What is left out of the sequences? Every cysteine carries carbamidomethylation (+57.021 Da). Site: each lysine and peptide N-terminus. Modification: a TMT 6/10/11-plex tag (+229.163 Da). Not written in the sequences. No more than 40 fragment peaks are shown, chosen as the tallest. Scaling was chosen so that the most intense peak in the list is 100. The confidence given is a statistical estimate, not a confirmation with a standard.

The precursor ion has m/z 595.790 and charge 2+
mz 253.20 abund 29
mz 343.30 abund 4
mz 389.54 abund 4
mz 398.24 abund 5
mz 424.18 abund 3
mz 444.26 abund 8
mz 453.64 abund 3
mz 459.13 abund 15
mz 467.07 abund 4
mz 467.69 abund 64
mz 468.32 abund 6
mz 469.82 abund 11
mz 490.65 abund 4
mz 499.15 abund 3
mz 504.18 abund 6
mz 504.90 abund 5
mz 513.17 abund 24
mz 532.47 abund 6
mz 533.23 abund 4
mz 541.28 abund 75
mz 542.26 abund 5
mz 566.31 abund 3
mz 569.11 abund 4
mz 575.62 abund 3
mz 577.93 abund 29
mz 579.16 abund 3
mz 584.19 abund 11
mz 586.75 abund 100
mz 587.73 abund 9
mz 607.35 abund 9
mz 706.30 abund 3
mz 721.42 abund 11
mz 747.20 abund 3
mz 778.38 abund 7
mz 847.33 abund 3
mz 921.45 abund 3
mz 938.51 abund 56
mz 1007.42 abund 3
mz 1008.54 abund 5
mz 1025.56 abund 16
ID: LTYNGCSF
Estimated probability: 0.99
Other possibilities: none
PTMs: only the fixed ones; Calculated monoisotopic mass: 1189.5640 Da; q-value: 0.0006; Source protein: Peptidyl-prolyl cis-trans isomerase (PAPYR_35, A0ABQ8UZP7); Residues: 48-55; Precursor neutral mass: 1189.565 Da; Order not shown by the fragments: none
What each peak is:
mz 253.20 abund 29 "y2"
mz 343.30 abund 4 "b1"
mz 389.54 abund 4 "none"
mz 398.24 abund 5 "none"
mz 424.18 abund 3 "none"
mz 444.26 abund 8 "b2"
mz 453.64 abund 3 "none"
mz 459.13 abund 15 "none"
mz 467.07 abund 4 "none"
mz 467.69 abund 64 "none"
mz 468.32 abund 6 "none"
mz 469.82 abund 11 "none"
mz 490.65 abund 4 "none"
mz 499.15 abund 3 "none"
mz 504.18 abund 6 "none"
mz 504.90 abund 5 "none"
mz 513.17 abund 24 "none"
mz 532.47 abund 6 "none"
mz 533.23 abund 4 "none"
mz 541.28 abund 75 "none"
mz 542.26 abund 5 "none"
mz 566.31 abund 3 "y5-H2O"
mz 569.11 abund 4 "none"
mz 575.62 abund 3 "none"
mz 577.93 abund 29 "none"
mz 579.16 abund 3 "none"
mz 584.19 abund 11 "y5"
mz 586.75 abund 100 "p-H2O²⁺"
mz 587.73 abund 9 "none"
mz 607.35 abund 9 "b3"
mz 706.30 abund 3 "none"
mz 721.42 abund 11 "b4"
mz 747.20 abund 3 "y6"
mz 778.38 abund 7 "b5"
mz 847.33 abund 3 "none"
mz 921.45 abund 3 "b6-NH3"
mz 938.51 abund 56 "b6"
mz 1007.42 abund 3 "b7-H2O"
mz 1008.54 abund 5 "b7-NH3"
mz 1025.56 abund 16 "b7"

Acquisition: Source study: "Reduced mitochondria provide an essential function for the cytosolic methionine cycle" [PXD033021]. Sampled organism(s): Paratrimastix pyriformis. The sample: material: cells; tmt channels: differential centrifugation subcellular fractions (LOPIT). The protease used was trypsin. Note that the data were acquired on Orbitrap Fusion with CID fragmentation. Expect fragment mass errors of up to 0.5 m/z.